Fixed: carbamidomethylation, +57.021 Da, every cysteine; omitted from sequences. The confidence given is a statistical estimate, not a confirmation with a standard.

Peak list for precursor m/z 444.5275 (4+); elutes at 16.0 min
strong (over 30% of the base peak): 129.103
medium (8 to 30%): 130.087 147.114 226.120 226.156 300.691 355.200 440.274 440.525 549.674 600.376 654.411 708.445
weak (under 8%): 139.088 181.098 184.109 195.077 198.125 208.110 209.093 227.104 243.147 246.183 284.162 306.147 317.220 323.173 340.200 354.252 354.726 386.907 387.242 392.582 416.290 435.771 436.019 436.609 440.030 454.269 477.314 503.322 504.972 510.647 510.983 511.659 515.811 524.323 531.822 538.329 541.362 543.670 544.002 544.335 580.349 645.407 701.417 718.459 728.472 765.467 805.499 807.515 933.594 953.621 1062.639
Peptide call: KNPKPEKPKKPSVAVK - 0.99
Modifications: none | Chemical formula: C81H143N23O21 | Theoretical neutral mass: 1774.0829 Da | Precursor error: -1.1 ppm | Cleavages seen: 13 of 15 | Protein: Large ribosomal subunit protein eL6 (LOC113503104, A0A7E5WJ27) | Residues: 58-73 | Organism: Trichoplusia ni | Observed mass: 1774.081 Da | Order taken from the database: P5-E6, P8-K9
Fragment assignments:
m/z 129.103: y1-18
m/z 130.087: y1-17
m/z 147.114: y1
m/z 209.093: PE-18 internal
m/z 226.120: b2-17
m/z 226.156: PK internal
m/z 227.104: PE internal
m/z 243.147: b2
m/z 246.183: y2
m/z 284.162: PSV internal
m/z 300.691: y6^2+
m/z 317.220: y3
m/z 323.173: b3-17
m/z 340.200: b3
m/z 354.252: KPK internal
m/z 355.200: KPE internal
m/z 392.582: b10^3+
m/z 416.290: y4
m/z 436.609: y12^3+
m/z 440.030: prec-18^4+
m/z 440.274: prec-17^4+
m/z 440.525: prec-17^4+ M+1
m/z 454.269: PSVAV internal
m/z 477.314: y9^2+
m/z 503.322: y5
m/z 510.647: b14^3+
m/z 510.983: b14^3+ M+1
m/z 511.659: y14^3+
m/z 515.811: b9-17^2+
m/z 524.323: b9^2+
m/z 541.362: y10^2+
m/z 543.670: b15^3+
m/z 544.002: b15^3+ M+1
m/z 544.335: b15^3+ M+2
m/z 549.674: y15^3+
m/z 580.349: PKPEK internal
m/z 600.376: y6
m/z 645.407: y12-18^2+
m/z 654.411: y12^2+
m/z 708.445: PEKPKK internal
m/z 718.459: y13^2+
m/z 728.472: y7
m/z 765.467: b14^2+
m/z 953.621: y9

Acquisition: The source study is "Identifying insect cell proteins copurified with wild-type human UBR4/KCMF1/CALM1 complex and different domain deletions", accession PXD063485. The analysed material came from Trichoplusia ni. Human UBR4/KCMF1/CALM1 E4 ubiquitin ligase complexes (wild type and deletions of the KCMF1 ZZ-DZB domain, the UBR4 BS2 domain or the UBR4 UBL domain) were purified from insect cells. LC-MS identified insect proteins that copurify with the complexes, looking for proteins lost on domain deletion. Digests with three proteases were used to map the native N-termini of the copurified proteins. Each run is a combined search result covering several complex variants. Complexes overexpressed in High Five cells, purified by HisTrap and size-exclusion chromatography; in-solution urea denaturation, DTT/IAA, digestion with trypsin, LysC or AspN (semi-specific N-terminal search); Orbitrap Exploris 480. The sample: strain: High Five cells; material: purified recombinant human UBR4/KCMF1/CALM1 complex with copurified insect proteins; extract: HisTrap affinity and size-exclusion purification. Digestion of the proteins employed trypsin. Acquisition details: instrument Orbitrap Exploris 480, fragmentation HCD.